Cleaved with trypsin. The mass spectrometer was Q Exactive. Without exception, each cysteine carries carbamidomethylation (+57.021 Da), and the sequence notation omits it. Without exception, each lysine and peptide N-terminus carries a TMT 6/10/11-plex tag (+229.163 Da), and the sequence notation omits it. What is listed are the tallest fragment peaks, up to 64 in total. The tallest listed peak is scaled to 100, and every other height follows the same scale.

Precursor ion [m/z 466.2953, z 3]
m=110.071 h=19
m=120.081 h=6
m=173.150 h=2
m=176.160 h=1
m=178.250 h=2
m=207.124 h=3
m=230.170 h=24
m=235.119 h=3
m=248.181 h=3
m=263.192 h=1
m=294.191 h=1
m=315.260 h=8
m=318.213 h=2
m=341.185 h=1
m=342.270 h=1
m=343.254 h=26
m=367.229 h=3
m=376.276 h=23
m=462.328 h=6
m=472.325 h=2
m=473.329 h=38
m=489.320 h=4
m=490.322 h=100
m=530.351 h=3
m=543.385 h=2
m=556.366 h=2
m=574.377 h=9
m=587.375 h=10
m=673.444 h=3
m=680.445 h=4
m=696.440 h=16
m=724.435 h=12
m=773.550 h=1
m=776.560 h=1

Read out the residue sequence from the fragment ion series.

Neutral precursor mass: 1395.864 Da, from m/z 466.2953 at charge 3+.

From the C-terminus, the y series, with water plus one proton (19.018) as its origin:
y1 376.276: +357.258 = K(+229.16)
y2 473.329: +97.053 = P
y3 574.377: +101.048 = T
y4 673.444: +99.067 = V
What is left from the last y ion to MH+: 723.43 = a gap (residues unknown)

Starting from a proton (1.007), the b series reads from the N-terminus:
b1 343.254: +342.247 = L/I with the terminal +229.16
b2 490.322: +147.068 = F
b3 587.375: +97.053 = P
b4 724.435: +137.060 = H

LFPHVTPK, calculated mass 1395.864 Da, is the peptide that was matched. Note that the steps do not separate L from I.

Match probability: 99%
Fragment matches:
110.071: immonium H
120.081: immonium F
207.124: int PH-CO
230.170: whole tag
235.119: int PH
315.260: a1
343.254: b1
376.276: y1
462.328: a2
473.329: y2
490.322: b2
556.366: y3-H2O
574.377: y3
587.375: b3
673.444: y4
696.440: a4
724.435: b4